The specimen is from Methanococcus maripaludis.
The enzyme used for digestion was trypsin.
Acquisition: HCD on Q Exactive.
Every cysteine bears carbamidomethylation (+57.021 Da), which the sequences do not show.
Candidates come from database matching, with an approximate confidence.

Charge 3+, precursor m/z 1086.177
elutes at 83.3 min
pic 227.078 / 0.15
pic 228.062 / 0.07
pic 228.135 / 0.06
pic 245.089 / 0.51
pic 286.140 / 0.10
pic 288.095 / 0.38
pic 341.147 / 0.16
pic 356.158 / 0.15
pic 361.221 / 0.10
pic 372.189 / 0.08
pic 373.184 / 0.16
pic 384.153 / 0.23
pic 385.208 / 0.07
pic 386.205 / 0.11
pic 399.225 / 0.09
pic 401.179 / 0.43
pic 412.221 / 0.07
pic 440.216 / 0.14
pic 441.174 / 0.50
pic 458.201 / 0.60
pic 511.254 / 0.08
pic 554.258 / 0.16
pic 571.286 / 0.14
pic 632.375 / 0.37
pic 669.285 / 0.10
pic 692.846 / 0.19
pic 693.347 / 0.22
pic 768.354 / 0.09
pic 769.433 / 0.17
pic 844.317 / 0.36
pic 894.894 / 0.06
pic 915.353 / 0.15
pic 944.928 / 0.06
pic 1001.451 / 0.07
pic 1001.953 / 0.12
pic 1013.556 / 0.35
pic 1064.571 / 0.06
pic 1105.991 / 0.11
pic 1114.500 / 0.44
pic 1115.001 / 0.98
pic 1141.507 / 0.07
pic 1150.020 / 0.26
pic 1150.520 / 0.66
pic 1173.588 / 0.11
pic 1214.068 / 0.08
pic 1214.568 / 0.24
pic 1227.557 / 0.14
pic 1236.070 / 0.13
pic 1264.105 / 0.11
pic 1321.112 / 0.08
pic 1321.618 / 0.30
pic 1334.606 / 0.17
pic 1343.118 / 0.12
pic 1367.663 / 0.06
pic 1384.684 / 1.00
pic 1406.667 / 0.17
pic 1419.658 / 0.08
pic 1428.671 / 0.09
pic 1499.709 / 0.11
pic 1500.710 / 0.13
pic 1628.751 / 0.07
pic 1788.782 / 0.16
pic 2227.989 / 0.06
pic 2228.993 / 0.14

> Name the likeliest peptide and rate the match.
MSNIGIDVKAPENVCEDPNCPFHGTLSVR
Probability: 99%
Alternative assignments: -

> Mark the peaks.
286.140 is internal GID | 341.147 is internal PEN | 361.221 is y3 | 372.189 is internal SNIG | 385.208 is internal GIDV | 399.225 is internal IGID | 440.216 is internal PENV | 632.375 is y6 | 692.846 is y12++ | 693.347 is y12++ isotope | 769.433 is y7 | 894.894 is y15++ | 1001.451 is y17++ | 1001.953 is y17++ isotope | 1013.556 is y9 | 1105.991 is y19-NH3++ | 1114.500 is y19++ | 1115.001 is y19++ isotope | 1141.507 is y20-NH3++ | 1150.020 is y20++ | 1150.520 is y20++ isotope | 1173.588 is y10 | 1214.068 is y21++ | 1321.112 is y23++ | 1367.663 is y12-NH3 | 1384.684 is y12 | 1499.709 is y13 | 1500.710 is y13 isotope | 1788.782 is y15 | 2227.989 is y19 | 2228.993 is y19 isotope

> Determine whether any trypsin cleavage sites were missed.
1, on the C-terminal side of K9.

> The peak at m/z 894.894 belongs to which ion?
The identity of the m/z 894.894 peak is y15++: the last 15 residues (CEDPNCPFHGTLSVR), charge 2+.

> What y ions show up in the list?
y3, y6, y7, y9, y10, y12, y13, y15, y17, y19, y20, y21 and y23.